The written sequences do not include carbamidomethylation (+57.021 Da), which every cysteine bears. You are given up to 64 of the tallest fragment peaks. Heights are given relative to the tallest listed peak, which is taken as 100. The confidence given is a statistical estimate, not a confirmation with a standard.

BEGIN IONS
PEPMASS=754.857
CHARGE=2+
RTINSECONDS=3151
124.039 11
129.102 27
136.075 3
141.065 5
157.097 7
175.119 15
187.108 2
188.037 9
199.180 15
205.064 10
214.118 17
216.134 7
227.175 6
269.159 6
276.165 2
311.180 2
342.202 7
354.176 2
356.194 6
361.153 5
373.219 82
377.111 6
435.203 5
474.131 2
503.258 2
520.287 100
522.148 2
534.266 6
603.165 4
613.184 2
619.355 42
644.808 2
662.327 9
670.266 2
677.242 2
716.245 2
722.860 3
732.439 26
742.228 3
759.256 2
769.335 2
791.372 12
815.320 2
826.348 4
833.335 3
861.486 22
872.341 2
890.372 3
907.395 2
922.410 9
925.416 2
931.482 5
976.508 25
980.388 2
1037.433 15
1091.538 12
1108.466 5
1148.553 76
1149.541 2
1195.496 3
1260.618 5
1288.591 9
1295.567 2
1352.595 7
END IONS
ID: TM(ox)AEEGLVWDSVR - probable, 90%
Modifications: oxidation on M2
Molecular formula: C64H101N17O23S
From protein: GCN5-related N-acetyltransferase Rv2170-like domain-containing protein (SMACR_04822, A0A8S8ZWE4)
Stretches of unproven order: T1-M2, A3-E5, G6-V8, W9-V12
Interpreted peaks:
| m/z | ion |
|---|---|
| 175.12 | y1 |
| 662.33 | y5 |
| 931.48 | y8 |
| 1260.62 | y11 |
| 722.86 | prec-64^2 |

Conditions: This one is from Sordaria macrospora. Sample conditions: strain: R19027 (wild type); genotype: wild type; genome: PRJNA391581; material: mycelium; time: 7 days; medium: BMM liquid medium; method: trypsin digestion, pH 8. Proteins were subjected to digestion with trypsin.